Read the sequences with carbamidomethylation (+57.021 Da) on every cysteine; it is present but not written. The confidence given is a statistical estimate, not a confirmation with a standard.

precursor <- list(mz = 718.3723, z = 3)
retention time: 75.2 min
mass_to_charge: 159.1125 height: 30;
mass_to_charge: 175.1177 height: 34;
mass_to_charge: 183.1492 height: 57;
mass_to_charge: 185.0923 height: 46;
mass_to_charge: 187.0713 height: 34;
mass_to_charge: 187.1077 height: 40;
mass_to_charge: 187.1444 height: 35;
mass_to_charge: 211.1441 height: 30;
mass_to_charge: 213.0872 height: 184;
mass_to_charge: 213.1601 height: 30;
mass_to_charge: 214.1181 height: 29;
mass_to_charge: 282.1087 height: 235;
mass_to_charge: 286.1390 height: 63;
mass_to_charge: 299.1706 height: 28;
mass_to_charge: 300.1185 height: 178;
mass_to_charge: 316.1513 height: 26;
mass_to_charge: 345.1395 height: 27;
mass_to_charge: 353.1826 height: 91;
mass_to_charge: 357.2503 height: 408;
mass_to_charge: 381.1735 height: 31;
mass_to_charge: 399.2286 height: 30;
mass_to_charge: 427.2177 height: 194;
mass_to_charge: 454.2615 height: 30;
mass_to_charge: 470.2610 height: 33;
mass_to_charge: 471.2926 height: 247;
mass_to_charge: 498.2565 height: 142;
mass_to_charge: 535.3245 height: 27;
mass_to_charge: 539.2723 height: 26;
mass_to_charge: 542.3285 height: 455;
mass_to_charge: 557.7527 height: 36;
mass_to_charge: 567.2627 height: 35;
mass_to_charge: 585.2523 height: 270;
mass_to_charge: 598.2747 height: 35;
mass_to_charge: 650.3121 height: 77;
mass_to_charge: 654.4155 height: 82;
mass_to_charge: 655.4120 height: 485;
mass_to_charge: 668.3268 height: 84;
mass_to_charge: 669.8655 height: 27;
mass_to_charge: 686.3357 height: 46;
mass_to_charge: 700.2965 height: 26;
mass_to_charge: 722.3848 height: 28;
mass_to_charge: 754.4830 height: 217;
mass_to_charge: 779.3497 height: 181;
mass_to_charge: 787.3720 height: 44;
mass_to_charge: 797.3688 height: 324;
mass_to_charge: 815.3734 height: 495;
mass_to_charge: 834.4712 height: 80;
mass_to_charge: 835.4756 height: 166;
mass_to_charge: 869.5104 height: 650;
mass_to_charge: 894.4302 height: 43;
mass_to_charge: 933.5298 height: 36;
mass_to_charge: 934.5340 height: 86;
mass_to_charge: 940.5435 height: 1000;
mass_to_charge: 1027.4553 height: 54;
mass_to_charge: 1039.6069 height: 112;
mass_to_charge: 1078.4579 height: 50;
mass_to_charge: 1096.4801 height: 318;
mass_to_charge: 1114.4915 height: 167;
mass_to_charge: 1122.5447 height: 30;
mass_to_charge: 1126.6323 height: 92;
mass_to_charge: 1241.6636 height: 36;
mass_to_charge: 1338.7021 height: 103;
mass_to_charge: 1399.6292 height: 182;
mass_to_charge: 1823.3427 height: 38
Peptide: PSLEASTEPDSVADVLANPLK, 0.99
Formula: C93H153N23O35; Precursor mass error: +2.4 ppm; Matched intensity: 84%; Backbone bonds with an ion: 15 of 20; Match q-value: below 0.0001; Taxon: Sordaria macrospora; Peptide ends: one end was not made by the enzyme; Order not shown by the fragments: P1-S2, L3-E4, S6-T7, P19-K21
Interpreted peaks:
159.1125,internal SV-28
183.1492,internal PL-28
185.0923,b2
187.0713,internal AD
187.1077,internal SV
211.1441,internal PL
213.0872,internal PD
213.1601,internal VL
282.1087,internal PDS-18
286.1390,internal VAD
299.1706,internal LAN
300.1185,internal PDS
357.2503,y3
427.2177,b4
454.2615,y4-17
470.2610,a5
471.2926,y4
498.2565,b5
542.3285,y5
585.2523,internal PDSVAD
655.4120,y6
668.3268,b7-18
669.8655,y13^2
686.3357,b7
754.4830,y7
797.3688,b8-18
815.3734,b8
869.5104,y8
894.4302,b9-18
940.5435,y9
1027.4553,b10
1039.6069,y10
1096.4801,b11-18
1114.4915,b11
1126.6323,y11
1241.6636,y12
1338.7021,y13
1399.6292,b14

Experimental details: The sample was obtained from Sordaria macrospora. Conditions of this sample: strain: R19027 (wild type); genotype: wild type; genome: PRJNA391581; material: mycelium; time: 7 days; medium: BMM liquid medium; method: trypsin digestion, pH 8. Proteolysis: trypsin.